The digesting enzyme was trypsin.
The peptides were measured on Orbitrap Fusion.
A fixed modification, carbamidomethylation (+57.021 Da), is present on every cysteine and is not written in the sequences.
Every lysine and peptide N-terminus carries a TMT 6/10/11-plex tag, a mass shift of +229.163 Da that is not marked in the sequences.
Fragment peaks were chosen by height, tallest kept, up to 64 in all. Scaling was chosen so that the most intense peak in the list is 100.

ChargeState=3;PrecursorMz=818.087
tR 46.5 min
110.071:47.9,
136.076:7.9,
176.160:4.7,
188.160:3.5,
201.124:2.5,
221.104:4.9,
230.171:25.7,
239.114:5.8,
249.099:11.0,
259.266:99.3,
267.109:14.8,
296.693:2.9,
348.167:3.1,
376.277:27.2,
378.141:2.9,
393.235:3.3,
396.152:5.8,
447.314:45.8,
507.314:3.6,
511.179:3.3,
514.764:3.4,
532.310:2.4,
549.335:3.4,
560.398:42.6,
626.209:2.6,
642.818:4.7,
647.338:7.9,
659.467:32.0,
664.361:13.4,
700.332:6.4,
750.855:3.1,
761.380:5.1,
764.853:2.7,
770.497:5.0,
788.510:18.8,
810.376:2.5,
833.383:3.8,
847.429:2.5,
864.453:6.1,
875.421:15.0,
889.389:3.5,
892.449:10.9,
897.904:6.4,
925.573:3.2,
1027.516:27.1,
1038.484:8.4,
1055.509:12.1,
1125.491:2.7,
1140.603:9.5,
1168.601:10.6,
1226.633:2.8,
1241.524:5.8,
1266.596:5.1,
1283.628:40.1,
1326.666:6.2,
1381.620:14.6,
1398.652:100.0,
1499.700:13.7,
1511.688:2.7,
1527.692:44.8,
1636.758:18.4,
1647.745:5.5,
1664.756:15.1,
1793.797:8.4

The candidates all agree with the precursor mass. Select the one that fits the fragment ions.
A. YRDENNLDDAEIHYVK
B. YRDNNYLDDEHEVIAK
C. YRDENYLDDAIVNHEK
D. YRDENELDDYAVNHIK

B, that is, YRDNNYLDDEHEVIAK. b and y ions that find a matching peak: 4 for A, 17 for B, 4 for C and 4 for D.

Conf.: 0.99
Fragment assignments: {"y1": 376.28, "y2": 447.31, "y3": 560.40, "y4": 659.47, "y5": 788.51, "y6": 925.57, "b1": 393.24, "b2": 549.34, "b3": 664.36, "b5": 892.45, "b6": 1055.51, "b7": 1168.60, "b8": 1283.63, "b9": 1398.65, "b10": 1527.69, "b11": 1664.76, "b12": 1793.80, "y5-H2O": 770.50, "b2-NH3": 532.31, "b3-NH3": 647.34, "b4-NH3": 761.38, "b5-NH3": 875.42, "b6-NH3": 1038.48, "b8-NH3": 1266.60, "b9-NH3": 1381.62, "a5": 864.45, "a6": 1027.52, "a7": 1140.60, "a10": 1499.70, "a11": 1636.76, "precursor++": 1226.63, "EH-CO internal": 239.11, "EH-H2O internal": 249.10, "EH internal": 267.11, "EHE-H2O internal": 378.14, "EHE internal": 396.15, "DEHE internal": 511.18, "immonium H": 110.07, "immonium Y": 136.08, "intact tag": 230.17}